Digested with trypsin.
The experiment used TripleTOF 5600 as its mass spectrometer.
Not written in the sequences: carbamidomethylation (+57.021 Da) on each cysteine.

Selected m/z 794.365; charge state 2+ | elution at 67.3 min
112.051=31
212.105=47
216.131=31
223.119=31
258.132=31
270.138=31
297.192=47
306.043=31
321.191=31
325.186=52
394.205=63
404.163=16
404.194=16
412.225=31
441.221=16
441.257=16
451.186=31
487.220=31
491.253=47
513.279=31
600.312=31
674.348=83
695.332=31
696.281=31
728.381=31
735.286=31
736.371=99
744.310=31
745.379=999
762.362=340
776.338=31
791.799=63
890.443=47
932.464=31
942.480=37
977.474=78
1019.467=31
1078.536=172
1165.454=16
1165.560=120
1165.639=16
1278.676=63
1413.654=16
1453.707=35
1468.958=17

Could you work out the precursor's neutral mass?
Result 1586.715 Da; calc: (m/z − 1.00728) × 2.

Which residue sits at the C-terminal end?
Lysine [K].

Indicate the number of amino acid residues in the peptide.
Peptide length = 15 residues.

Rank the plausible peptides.
AAS(+79.97)LSTSKPSSSQEK
How sure: high, 99%

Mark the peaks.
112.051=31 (none)
212.105=47 (b3-H3PO4)
216.131=31 (none)
223.119=31 (none)
258.132=31 (none)
270.138=31 (none)
297.192=47 (none)
306.043=31 (none)
321.191=31 (none)
325.186=52 (b4-H3PO4)
394.205=63 (none)
404.163=16 (none)
404.194=16 (none)
412.225=31 (b5-H3PO4)
441.221=16 (none)
441.257=16 (none)
451.186=31 (none)
487.220=31 (none)
491.253=47 (y4)
513.279=31 (none)
600.312=31 (none)
674.348=83 (y13-H3PO4++)
695.332=31 (none)
696.281=31 (none)
728.381=31 (b8-H3PO4)
735.286=31 (none)
736.371=99 (none)
744.310=31 (none)
745.379=999 (p-H3PO4++)
762.362=340 (y7)
776.338=31 (none)
791.799=63 (none)
890.443=47 (y8)
932.464=31 (none)
942.480=37 (none)
977.474=78 (y9)
1019.467=31 (none)
1078.536=172 (y10)
1165.454=16 (none)
1165.560=120 (y11)
1165.639=16 (none)
1278.676=63 (y12)
1413.654=16 (none)
1453.707=35 (none)
1468.958=17 (none)

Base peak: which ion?
The ion p-H3PO4++ gives the peak at m/z 745.379; it corresponds to the whole peptide after loss of phosphoric acid.

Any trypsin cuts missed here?
None were missed.

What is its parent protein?
(thale cress) hypothetical protein (AT9943_LOCUS15273, A0A7G2EYQ5), residues 727 to 741 (other genes whose proteins hold it: 4).

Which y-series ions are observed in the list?
y4, y7, y8, y9, y10, y11 and y12.